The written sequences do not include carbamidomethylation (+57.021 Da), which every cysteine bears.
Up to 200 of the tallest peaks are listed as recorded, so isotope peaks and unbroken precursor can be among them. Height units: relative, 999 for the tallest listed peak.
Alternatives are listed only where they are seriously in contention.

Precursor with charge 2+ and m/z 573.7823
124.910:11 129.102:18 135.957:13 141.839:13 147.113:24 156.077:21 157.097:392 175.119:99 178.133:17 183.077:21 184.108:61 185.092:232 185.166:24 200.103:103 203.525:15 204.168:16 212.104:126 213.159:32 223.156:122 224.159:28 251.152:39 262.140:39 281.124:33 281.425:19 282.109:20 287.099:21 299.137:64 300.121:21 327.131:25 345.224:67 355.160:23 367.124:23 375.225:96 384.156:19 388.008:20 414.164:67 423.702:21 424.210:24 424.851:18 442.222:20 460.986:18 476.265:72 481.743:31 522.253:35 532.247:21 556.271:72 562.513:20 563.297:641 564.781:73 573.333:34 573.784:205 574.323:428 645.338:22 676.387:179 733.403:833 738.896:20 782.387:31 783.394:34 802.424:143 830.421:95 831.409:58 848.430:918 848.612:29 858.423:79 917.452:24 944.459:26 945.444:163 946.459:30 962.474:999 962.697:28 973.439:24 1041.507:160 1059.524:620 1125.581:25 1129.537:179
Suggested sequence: SPNN(deam)GISMAVR
ID confidence: very high
Error: +0.1 ppm; Explained intensity: 74%; Backbone bonds with an ion: 9 of 10; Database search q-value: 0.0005; Protein match: Syntenin-1-like (LOC113504658, A0A7E5WQ52); Protein positions: 182-192; Organism: Trichoplusia ni
Peak annotations: a2 at 157.097 | y1 at 175.119 | int. PN-CO at 184.108 | b2 at 185.092 | int. PN at 212.104 | b3-H2O at 281.124 | b3-NH3 at 282.109 | int. NN(deam)G at 287.099 | b3 at 299.137 | int. PNN(deam) at 327.131 | y3 at 345.224 | b4 at 414.164 | y4 at 476.265 | y9^2 at 481.743 | y5 at 563.297 | parent-H2O^2 at 564.781 | parent^2 at 573.784 | y6 at 676.387 | y7 at 733.403 | y8-H2O at 830.421 | y8-NH3 at 831.409 | y8 at 848.430 | y9-H2O at 944.459 | y9-NH3 at 945.444 | y9 at 962.474 | y10-H2O at 1041.507 | y10 at 1059.524

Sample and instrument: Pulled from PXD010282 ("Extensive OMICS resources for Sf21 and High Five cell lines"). Species listed for the study: Spodoptera frugiperda and Trichoplusia ni. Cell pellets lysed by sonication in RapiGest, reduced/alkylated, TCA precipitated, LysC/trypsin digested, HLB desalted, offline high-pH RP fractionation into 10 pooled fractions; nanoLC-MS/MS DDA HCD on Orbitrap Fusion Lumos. Sample conditions: strain: High Five; material: cells; extract: tryptic peptides, high pH reversed-phase prefractionated; method: MaxQuant Andromeda peak list, HCD FTMS. The protease here was trypsin. The peak lists were processed by MaxQuant, which moves fragments of known charge to their 1+ m/z.